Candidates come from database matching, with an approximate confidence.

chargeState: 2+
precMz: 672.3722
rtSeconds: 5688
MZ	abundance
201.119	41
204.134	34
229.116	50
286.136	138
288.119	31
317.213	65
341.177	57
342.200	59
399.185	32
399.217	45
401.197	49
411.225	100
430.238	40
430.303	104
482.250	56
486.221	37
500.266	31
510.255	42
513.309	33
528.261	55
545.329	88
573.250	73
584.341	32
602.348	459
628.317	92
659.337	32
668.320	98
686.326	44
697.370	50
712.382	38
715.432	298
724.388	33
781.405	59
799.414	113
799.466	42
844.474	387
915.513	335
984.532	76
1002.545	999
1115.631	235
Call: DLLSAELGDLLGK (prob. 99%)
Modifications: none; Calculated monoisotopic mass: 1342.7344 Da; Share of listed intensity explained: 80%; Observed mass: 1342.730 Da; Order taken from the database: D1-L2, G12-K13
Peak identities: 204.134 y2 | 317.213 y3 | 430.303 y4 | 545.329 y5 | 602.348 y6 | 715.432 y7 | 844.474 y8 | 915.513 y9 | 1002.545 y10 | 1115.631 y11 | 229.116 b2 | 342.200 b3 | 500.266 b5 | 799.414 b8 | 584.341 y6-H2O | 984.532 y10-H2O | 411.225 b4-H2O | 724.388 b7-H2O | 781.405 b8-H2O | 286.136 int(LGD) | 288.119 int(SAE)

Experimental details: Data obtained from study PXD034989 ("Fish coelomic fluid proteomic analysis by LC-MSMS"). Protease: trypsin. Instrument = timsTOF Pro.